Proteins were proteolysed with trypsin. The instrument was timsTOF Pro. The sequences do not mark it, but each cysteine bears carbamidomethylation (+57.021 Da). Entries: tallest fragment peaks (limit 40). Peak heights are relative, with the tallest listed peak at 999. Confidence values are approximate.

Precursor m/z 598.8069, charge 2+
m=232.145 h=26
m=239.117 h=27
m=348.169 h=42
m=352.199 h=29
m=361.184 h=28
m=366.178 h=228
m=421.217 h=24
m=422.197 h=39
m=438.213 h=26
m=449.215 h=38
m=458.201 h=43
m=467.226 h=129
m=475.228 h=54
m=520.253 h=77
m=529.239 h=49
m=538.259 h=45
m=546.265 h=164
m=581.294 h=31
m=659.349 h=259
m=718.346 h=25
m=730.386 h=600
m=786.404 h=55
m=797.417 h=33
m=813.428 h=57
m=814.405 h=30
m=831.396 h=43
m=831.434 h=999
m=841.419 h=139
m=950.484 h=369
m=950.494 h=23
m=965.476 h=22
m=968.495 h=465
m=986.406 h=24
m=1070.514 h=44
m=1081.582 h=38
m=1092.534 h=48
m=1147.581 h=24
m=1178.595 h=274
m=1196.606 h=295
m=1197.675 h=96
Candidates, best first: unknown